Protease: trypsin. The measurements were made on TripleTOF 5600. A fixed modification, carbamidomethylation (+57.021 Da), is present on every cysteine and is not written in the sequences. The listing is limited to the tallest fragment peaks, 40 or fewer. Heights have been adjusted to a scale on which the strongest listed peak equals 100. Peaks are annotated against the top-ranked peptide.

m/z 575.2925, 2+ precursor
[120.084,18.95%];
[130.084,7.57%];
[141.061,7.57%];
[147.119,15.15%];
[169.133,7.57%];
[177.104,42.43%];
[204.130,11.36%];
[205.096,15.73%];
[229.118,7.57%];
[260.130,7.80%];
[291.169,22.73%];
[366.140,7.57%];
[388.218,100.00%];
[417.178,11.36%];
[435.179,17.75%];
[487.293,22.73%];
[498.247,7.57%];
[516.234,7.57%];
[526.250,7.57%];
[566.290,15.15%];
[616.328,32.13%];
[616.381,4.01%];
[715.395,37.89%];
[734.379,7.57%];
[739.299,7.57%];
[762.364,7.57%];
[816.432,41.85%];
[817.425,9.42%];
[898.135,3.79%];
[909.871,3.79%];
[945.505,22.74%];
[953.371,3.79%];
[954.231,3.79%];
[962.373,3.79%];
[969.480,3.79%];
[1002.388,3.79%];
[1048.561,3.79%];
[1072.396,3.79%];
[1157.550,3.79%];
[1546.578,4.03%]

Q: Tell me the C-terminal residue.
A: K (lysine).

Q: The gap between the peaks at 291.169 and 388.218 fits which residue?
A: The separation is 97.049, consistent with proline (P) at residue mass 97.053.

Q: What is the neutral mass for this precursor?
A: It is 1148.570 Da, since (m/z − 1.00728) × 2 gives that value.

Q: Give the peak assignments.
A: y3 291.169, y4 388.218, y6 616.328, y7 715.395, b2 205.096, b7 762.364, y1-NH3 130.084, b4-H2O 417.178, a2 177.104, p-H2O²⁺ 566.290, internal VE 229.118

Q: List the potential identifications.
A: GFETVEVPSGK
Assignment confidence: 0.99